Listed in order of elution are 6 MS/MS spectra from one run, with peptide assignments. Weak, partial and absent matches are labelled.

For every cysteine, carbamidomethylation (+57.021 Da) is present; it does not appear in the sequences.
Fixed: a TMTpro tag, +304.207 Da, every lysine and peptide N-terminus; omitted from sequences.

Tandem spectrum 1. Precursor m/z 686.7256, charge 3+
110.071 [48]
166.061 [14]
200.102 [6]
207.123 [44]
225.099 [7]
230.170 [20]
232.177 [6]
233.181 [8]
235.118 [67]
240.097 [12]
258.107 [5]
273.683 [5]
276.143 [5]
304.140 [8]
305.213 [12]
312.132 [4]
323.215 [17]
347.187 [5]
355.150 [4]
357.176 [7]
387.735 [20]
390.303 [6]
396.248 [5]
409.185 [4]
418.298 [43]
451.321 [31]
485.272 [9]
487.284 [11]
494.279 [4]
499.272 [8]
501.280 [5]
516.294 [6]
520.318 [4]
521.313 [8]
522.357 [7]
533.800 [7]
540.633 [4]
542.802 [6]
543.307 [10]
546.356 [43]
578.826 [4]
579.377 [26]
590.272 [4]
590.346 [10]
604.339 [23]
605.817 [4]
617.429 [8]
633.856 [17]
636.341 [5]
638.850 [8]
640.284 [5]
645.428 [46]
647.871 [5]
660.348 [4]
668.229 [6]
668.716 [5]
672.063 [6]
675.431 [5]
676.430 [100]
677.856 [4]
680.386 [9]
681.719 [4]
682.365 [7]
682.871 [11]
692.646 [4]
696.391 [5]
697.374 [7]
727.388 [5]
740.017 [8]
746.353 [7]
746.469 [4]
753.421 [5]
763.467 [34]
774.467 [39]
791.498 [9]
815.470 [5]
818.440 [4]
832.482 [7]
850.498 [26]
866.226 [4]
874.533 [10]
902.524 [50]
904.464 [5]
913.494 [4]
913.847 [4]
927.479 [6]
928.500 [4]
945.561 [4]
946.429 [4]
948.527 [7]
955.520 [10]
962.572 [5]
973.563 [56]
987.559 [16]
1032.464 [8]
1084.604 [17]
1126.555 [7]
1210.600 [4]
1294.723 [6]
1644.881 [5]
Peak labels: 110.071 = Imm-H; 200.102 = internal QA; 207.123 = internal PH-CO; 225.099 = internal HS; 235.118 = internal PH; 240.097 = internal EQ-H2O; 258.107 = internal EQ; 305.213 = cleaved tag; 312.132 = internal HSS; 357.176 = internal QVE; 390.303 = a(1); 409.185 = internal PHSS; 418.298 = b(1); 451.321 = y(1); 485.272 = y(7)-H2O 2+; 494.279 = y(7) 2+; 522.357 = y(2); 533.800 = y(8)-H2O 2+; 542.802 = y(8) 2+; 543.307 = y(8) 2+ isotope; 546.356 = b(2); 579.377 = y(3); 604.339 = b(8) 2+; 617.429 = a(3); 638.850 = b(9)-H2O 2+; 645.428 = b(3); 676.430 = y(4); 680.386 = precursor-H2O 3+; 682.365 = b(10)-H2O 2+; 682.871 = b(10)-H2O 2+ isotope; 746.469 = a(4); 763.467 = y(5); 774.467 = b(4); 832.482 = y(6)-H2O; 850.498 = y(6); 874.533 = a(5); 902.524 = b(5); 945.561 = a(6); 973.563 = b(6); 987.559 = y(7); 1084.604 = y(8); 1294.723 = b(9)
Best match: LQVEQAPHSSPGAK with an M+1 precursor
Certainty: 0.99
Chemical formula: C78[13C]14H151N21[15N]4O27 | Backbone bonds with an ion: 13 of 13 | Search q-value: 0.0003

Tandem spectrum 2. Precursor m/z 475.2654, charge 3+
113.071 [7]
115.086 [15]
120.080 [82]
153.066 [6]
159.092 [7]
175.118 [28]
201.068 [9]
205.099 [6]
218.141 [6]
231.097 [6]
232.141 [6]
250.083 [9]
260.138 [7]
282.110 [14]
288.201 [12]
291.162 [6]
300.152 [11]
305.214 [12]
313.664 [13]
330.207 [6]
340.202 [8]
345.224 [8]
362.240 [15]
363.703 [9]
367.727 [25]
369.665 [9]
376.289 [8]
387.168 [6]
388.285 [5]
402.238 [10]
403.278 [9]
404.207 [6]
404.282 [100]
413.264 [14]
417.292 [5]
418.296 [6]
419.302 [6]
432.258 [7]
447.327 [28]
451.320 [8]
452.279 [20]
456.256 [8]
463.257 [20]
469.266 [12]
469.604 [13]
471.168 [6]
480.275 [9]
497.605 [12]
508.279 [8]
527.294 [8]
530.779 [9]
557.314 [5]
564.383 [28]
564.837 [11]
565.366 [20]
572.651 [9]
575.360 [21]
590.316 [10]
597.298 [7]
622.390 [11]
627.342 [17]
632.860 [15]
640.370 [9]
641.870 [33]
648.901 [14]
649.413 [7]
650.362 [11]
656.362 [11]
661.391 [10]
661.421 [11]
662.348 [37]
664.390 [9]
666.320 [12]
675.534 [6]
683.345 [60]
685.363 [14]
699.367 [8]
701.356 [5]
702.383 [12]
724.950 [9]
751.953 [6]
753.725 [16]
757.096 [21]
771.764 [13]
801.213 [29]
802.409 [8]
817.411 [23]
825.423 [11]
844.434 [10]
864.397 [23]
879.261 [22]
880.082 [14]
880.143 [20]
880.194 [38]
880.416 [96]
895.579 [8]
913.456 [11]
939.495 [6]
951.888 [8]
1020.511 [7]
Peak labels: 120.080 = Imm-F; 175.118 = y(1); 232.141 = y(2); 305.214 = cleaved tag; 313.664 = y(6)-H2O 2+; 345.224 = y(3); 376.289 = a(1); 404.282 = b(1); 447.327 = a(2); 456.256 = y(4); 469.266 = precursor-H2O 3+; 469.604 = precursor-H2O 3+ isotope; 622.390 = b(3); 683.345 = y(7)-H2O; 701.356 = y(7); 802.409 = y(8); 1020.511 = y(10)
Best match: VAFTGSTE[Dehydrated]IGR
Certainty: 0.30
Other contenders: VAFTGST[Dehydrated]EIGR, probability 0.25; VAFT[Dehydrated]GSTEIGR, probability 0.25; VAFTGS[Dehydrated]TEIGR, probability 0.05

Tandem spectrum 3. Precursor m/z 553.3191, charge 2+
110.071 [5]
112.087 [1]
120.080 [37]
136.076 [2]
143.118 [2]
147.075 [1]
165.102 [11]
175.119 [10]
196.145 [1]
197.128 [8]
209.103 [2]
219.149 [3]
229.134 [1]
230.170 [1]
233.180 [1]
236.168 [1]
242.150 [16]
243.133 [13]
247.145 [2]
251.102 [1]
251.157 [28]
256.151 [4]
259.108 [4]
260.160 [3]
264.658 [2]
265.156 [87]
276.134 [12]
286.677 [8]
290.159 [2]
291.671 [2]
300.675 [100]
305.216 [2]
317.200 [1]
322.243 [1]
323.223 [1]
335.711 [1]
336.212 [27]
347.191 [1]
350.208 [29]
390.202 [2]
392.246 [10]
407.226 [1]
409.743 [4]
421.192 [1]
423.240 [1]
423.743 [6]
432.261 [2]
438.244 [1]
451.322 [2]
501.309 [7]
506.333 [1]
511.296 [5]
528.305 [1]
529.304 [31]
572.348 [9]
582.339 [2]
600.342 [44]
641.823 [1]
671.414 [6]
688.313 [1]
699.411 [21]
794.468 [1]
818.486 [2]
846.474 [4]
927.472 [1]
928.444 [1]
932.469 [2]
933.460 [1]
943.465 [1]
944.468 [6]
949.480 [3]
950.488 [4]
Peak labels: 110.071 = Imm-H; 120.080 = Imm-F; 242.150 = y(2)-H2O; 243.133 = y(2)-NH3; 260.160 = y(2); 305.216 = cleaved tag; 350.208 = b(4) 2+; 390.202 = y(3)-NH3; 392.246 = b(1); 407.226 = y(3); 423.743 = b(5) 2+; 501.309 = a(2); 511.296 = b(2)-H2O; 529.304 = b(2); 572.348 = a(3); 600.342 = b(3); 671.414 = a(4); 699.411 = b(4); 818.486 = a(5); 846.474 = b(5)
Best match: SHAVFQI
Certainty: 0.95
Chemical formula: C45[13C]7H81N11[15N]2O13 | Backbone bonds with an ion: 5 of 6 | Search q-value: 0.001 | Cleavage: one end was not made by the enzyme

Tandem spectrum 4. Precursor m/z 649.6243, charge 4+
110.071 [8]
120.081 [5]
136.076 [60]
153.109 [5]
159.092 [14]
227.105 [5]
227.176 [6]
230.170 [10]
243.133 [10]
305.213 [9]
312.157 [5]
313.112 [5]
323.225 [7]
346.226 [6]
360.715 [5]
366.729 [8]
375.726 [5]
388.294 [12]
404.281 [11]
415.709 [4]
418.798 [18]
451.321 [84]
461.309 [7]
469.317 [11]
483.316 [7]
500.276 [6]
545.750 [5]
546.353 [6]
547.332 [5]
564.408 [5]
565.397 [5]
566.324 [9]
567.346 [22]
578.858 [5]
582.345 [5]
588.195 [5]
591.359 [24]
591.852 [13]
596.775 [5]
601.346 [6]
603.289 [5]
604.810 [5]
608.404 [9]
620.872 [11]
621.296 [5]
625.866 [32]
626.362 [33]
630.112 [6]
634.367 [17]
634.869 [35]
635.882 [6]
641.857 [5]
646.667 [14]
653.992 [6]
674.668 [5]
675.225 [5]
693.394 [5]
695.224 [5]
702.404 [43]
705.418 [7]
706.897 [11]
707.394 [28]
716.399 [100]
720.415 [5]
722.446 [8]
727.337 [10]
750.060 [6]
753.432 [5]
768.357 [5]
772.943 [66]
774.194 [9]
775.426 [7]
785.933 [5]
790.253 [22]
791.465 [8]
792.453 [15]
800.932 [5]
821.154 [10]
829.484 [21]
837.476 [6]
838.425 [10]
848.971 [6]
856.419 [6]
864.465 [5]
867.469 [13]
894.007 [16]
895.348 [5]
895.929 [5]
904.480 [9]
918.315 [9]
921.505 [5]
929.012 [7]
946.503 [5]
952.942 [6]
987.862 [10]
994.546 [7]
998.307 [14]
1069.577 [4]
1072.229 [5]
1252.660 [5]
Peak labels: 136.076 = Imm-Y; 227.176 = internal IL; 243.133 = internal LE; 305.213 = cleaved tag; 404.281 = b(1); 418.798 = b(2) 2+; 451.321 = y(1); 483.316 = b(3) 2+; 582.345 = b(5)-H2O 2+; 591.359 = b(5) 2+; 625.866 = b(6)-H2O 2+; 626.362 = b(6)-NH3 2+; 634.869 = b(6) 2+; 705.418 = y(3)-NH3; 707.394 = b(7)-H2O 2+; 716.399 = b(7) 2+; 722.446 = y(3); 772.943 = b(8) 2+; 791.465 = y(4)-H2O; 792.453 = y(4)-NH3; 829.484 = b(9) 2+; 894.007 = b(10) 2+; 929.012 = b(11)-NH3 2+
Best match: VKEESSYILESN[Deamidated]RK
Certainty: 0.90
Chemical formula: C96[13C]21H194N22[15N]6O36 | Backbone bonds with an ion: 11 of 13

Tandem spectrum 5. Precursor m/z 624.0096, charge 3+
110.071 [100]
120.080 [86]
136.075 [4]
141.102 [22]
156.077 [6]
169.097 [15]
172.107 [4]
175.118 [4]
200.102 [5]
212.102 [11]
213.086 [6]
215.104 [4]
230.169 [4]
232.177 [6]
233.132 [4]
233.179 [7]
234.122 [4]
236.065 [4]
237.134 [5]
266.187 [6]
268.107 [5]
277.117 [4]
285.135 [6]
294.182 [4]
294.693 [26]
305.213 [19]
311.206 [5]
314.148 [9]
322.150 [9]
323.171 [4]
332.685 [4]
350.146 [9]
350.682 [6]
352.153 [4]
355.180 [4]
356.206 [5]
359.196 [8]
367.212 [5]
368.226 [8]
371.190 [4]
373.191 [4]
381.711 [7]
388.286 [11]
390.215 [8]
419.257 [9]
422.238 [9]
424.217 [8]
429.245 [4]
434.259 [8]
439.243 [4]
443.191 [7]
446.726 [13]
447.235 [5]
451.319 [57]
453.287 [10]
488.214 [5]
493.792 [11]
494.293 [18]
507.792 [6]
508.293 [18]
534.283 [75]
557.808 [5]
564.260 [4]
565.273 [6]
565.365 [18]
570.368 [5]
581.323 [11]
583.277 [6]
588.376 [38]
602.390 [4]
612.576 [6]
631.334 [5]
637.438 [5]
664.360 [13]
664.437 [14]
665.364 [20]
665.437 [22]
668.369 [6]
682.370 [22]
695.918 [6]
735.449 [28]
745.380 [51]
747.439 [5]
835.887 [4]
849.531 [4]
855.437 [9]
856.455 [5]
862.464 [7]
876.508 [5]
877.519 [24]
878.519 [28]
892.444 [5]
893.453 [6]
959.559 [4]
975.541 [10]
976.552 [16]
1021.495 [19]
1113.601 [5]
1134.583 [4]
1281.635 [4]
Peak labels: 110.071 = Imm-H; 120.080 = Imm-F; 212.102 = internal PN; 213.086 = internal DP; 277.117 = internal FE; 285.135 = internal FH; 294.693 = y(2) 2+; 305.213 = cleaved tag; 368.226 = y(3) 2+; 419.257 = b(1); 451.319 = y(1); 488.214 = internal PNFE; 534.283 = b(2); 570.368 = y(2)-H2O; 588.376 = y(2); 631.334 = b(3); 668.369 = y(8) 2+; 735.449 = y(3); 745.380 = b(4); 892.444 = b(5); 893.453 = b(5) isotope; 959.559 = y(5)-H2O; 1021.495 = b(6); 1134.583 = b(7); 1281.635 = b(8)
Best match: NDPNFEIFHK with an M+1 precursor
Certainty: 0.99
Chemical formula: C74[13C]14H131N17[15N]4O23 | Backbone bonds with an ion: 9 of 9 | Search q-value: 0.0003

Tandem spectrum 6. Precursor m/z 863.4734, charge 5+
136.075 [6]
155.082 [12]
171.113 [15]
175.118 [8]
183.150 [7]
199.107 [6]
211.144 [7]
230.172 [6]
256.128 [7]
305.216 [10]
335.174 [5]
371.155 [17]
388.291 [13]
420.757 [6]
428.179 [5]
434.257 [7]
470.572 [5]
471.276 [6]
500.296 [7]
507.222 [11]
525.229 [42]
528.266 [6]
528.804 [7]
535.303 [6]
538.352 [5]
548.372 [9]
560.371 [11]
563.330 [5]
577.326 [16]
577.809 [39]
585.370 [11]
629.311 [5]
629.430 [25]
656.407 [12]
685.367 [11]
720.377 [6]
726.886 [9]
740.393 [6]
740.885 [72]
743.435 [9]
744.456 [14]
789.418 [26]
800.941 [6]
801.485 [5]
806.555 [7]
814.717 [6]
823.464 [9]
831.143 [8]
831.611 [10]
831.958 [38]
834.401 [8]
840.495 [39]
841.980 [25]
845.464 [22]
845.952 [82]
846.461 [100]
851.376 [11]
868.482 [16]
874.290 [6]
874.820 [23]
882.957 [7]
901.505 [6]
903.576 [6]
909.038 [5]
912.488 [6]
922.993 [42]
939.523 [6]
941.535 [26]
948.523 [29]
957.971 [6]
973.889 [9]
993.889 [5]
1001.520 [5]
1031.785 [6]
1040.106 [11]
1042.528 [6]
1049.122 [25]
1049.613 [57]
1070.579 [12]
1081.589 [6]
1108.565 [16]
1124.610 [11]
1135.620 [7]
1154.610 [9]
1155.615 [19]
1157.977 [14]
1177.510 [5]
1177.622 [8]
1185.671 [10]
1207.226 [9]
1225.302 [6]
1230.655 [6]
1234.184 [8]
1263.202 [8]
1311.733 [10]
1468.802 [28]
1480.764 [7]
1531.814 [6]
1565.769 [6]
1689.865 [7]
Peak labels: 155.082 = internal PG; 171.113 = internal TP-CO; 175.118 = y(1); 183.150 = internal PL-CO; 199.107 = internal TP; 211.144 = internal PL; 256.128 = internal TPG; 305.216 = cleaved tag; 371.155 = internal DPTG; 420.757 = y(8) 2+; 434.257 = b(1); 471.276 = y(9) 2+; 525.229 = internal PGPTGD; 528.266 = internal PTSLE; 535.303 = b(2); 577.809 = b(8) 2+; 585.370 = y(5); 629.311 = internal PTSLET; 629.430 = internal PVK; 656.407 = y(6); 740.885 = b(12) 2+; 743.435 = y(7); 744.456 = internal DPVK; 789.418 = b(13) 2+; 823.464 = y(8)-NH3; 840.495 = y(8); 845.464 = b(5); 845.952 = b(14) 2+; 846.461 = b(14) 2+ isotope; 922.993 = b(16) 2+; 941.535 = y(9); 948.523 = b(23) 3+; 1040.106 = y(17)-H2O 2+; 1049.122 = y(17) 2+; 1070.579 = y(10); 1154.610 = b(8); 1155.615 = b(8) isotope; 1157.977 = b(29) 3+; 1185.671 = y(20) 2+; 1234.184 = y(21) 2+; 1468.802 = y(14); 1480.764 = b(12)
Best match: ETPGRPPDPTGAPLPGPTGDPVKPTSLETPSAPLLSR with an M+2 precursor
Certainty: 0.99
Chemical formula: C179[13C]14H314N46[15N]4O60 | Backbone bonds with an ion: 18 of 36 | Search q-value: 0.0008

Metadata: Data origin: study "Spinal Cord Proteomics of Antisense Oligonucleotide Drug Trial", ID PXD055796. The sample was taken from Homo sapiens. Sample conditions: run type: fraction series; material: spinal cord tissue; extract: high-pH reversed-phase peptide fraction; fraction: 87. Proteins were cut into peptides with trypsin. Fragmentation was carried out by HCD, with Orbitrap Astral as the instrument.